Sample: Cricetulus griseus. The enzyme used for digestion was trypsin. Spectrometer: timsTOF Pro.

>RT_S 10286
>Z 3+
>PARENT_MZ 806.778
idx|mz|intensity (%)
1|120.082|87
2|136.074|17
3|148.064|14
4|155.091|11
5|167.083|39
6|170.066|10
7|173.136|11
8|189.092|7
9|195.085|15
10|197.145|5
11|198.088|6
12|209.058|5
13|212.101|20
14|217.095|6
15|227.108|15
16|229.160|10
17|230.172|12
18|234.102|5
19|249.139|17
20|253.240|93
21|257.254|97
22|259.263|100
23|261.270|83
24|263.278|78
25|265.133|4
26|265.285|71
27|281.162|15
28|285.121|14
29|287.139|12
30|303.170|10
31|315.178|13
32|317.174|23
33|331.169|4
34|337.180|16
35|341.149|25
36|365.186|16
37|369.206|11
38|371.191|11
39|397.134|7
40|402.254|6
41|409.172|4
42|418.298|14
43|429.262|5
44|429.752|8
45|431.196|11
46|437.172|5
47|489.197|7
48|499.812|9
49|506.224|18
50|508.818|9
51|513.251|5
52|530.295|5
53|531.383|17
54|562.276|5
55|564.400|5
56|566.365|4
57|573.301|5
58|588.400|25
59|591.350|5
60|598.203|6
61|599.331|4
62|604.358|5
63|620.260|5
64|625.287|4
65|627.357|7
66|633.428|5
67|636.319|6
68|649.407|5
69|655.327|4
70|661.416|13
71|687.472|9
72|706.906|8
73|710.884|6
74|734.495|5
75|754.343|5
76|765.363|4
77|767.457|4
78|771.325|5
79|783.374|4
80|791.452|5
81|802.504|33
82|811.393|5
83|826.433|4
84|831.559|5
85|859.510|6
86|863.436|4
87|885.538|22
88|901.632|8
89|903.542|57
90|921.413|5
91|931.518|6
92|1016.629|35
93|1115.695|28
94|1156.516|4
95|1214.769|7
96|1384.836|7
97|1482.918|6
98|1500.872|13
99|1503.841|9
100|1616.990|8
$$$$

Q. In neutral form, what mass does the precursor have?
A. It comes to 2417.312 Da, via (m/z − 1.00728) × 3.

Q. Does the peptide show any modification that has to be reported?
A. Yes. What should be reported: a TMTpro tag on the N-terminus.

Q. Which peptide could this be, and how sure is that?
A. (tmtpro)-LLGVDTLVVTNAAGGLNPNFE (very strong, 99%)

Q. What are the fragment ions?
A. {"120.082": "F immonium", "409.172": "y3", "418.298": "b1", "489.197": "y4-NH3", "506.224": "y4", "531.383": "b2", "588.400": "b3", "620.260": "y5", "687.472": "b4", "802.504": "b5", "885.538": "b6-H2O", "903.542": "b6", "1016.629": "b7", "1115.695": "b8", "1214.769": "b9"}

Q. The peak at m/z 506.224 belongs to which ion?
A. Peak at m/z 506.224, assigned y4: the last 4 residues (PNFE), charge 1+.

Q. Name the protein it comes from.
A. Purine nucleoside phosphorylase (Pnp, A0A061ILE8), residues 162 to 182 (other genes whose proteins hold it: 1).

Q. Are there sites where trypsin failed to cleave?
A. None were missed.

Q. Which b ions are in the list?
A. b1, b2, b3, b4, b5, b6, b7, b8 and b9.